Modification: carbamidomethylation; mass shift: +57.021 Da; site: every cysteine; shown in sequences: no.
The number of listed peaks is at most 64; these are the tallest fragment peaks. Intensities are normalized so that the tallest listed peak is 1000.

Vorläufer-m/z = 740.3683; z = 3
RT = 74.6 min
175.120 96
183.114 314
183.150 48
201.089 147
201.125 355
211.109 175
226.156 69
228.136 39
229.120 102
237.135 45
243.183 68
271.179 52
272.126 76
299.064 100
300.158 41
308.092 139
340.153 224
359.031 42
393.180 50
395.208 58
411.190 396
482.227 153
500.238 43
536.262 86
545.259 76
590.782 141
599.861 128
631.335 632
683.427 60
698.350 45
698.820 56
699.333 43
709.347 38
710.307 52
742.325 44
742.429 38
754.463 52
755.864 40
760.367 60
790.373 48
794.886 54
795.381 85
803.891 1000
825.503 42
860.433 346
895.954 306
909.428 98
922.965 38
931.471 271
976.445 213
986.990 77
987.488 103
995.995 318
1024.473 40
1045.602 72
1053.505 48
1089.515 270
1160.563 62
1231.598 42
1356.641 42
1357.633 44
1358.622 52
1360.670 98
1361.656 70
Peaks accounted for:
175.120,y1 +R
395.208,y3 +YG
631.335,y5 +HV
909.428,y7 +YD
590.782,y9²⁺ +RD
698.820,y11²⁺ +TD
803.891,y13²⁺ +PI
860.433,y14²⁺ +L
895.954,y15²⁺ +A
931.471,y16²⁺ +A
995.995,y17²⁺ +E
229.120,b2 +EV
500.238,b5 +EAA
794.886,b14²⁺
795.381,y13-NH3²⁺
922.965,y16-NH3²⁺
986.990,y17-H2O²⁺
987.488,y17-NH3²⁺
211.109,b2-H2O
340.153,b3-H2O
411.190,b4-H2O
482.227,b5-H2O
201.125,a2
201.089,int. EA
237.135,int. HV
272.126,int. EAA
300.158,int. VEA
698.350,int. PITDRD
Suggested sequence: EVEAALPITDRDYDHVYGR (prob. 0.99)
PTMs: none | Share of listed intensity explained: 66% | Neutral mass: 2218.083 Da | Cleavage: one end was not made by the enzyme | Order taken from the database: E1-V2, P7-I8, T9-D10, R11-D12, Y13-D14, H15-V16, Y17-G18

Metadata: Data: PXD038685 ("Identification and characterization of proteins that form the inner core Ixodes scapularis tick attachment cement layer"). Species listed for the study: Ixodes scapularis and Oryctolagus cuniculus. Conditions of this sample: extract: urea protein extract, trypsin digest. enzyme=trypsin. The peptides were measured on Q Exactive HF.